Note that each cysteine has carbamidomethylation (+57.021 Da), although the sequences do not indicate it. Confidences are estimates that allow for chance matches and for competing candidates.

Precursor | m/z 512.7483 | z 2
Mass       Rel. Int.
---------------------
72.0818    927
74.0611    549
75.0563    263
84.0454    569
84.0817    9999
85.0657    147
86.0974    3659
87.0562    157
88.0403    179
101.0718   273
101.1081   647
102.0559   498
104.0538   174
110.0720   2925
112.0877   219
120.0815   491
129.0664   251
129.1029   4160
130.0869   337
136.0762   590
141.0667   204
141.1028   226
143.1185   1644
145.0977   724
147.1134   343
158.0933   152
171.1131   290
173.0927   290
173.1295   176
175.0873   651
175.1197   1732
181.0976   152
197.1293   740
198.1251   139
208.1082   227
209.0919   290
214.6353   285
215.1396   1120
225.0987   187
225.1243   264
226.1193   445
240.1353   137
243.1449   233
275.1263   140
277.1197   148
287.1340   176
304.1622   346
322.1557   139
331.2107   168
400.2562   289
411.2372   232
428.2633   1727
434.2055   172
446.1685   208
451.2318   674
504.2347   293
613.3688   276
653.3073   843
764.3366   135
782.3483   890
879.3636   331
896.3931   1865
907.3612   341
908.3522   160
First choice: KNEW[+15.9949]FER
Reliability: 90%
Next best: none close
Mods: oxidation on W4
Molecular formula: C46H65N13O14
Bond coverage: 6 of 6
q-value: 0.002
Measured neutral mass: 1023.482 Da
Labelled peaks: y1 175.12 | y2 304.16 | y3 451.23 | y4 653.31 | y5 782.35 | y6 896.39 | b2 243.14 | y1-NH3 158.09 | y2-NH3 287.13 | y3-NH3 434.21 | y5-H2O 764.34 | y6-NH3 879.36 | b2-NH3 226.12 | a1 101.11 | precursor-NH3++ 504.23 | Imm-E-H2O 84.05 | Imm-K-NH3 84.08 | Imm-N 87.06 | Imm-E 102.06 | Imm-R-NH3 112.09 | Imm-F 120.08

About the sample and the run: Species in the dataset: Candidatus Kuenenia stuttgartensis and Candidatus Brocadia sapporoensis. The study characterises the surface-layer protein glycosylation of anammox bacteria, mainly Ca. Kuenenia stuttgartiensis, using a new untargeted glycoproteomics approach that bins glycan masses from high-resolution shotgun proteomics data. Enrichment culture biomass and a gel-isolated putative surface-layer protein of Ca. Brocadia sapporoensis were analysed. Sample conditions: material: enrichment culture biomass. The proteins were cleaved with trypsin. Tandem mass spectra were obtained on Q Exactive by means of HCD fragmentation.